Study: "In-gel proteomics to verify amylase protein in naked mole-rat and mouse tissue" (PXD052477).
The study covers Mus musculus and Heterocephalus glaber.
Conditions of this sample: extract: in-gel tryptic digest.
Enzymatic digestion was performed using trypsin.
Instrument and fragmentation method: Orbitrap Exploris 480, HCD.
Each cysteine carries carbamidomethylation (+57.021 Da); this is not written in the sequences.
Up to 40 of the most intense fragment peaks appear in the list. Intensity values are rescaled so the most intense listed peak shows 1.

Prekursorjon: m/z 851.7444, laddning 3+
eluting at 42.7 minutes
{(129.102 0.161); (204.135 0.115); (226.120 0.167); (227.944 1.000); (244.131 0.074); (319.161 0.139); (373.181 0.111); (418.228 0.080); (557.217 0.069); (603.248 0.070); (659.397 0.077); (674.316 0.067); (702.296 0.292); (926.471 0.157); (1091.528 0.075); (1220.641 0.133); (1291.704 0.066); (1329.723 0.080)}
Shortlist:
  DKEDDVPQFTSAGENFNKLVDGK - 90%
Mods: none
Molecular formula: C110H169N29O41
Explained intensity: 48%
Bonds covered: 7 of 22
Order taken from the database: D1-K2, E3-V6, P7-A12, G13-N17, K18-L19, G22-K23
Labelled peaks:
y1-H2O	129.102
y2	204.135
b2-H2O	226.120
b2	244.131
y3	319.161
y4	418.228
y6	659.397
b6	702.296
y17++	926.471
y11	1220.641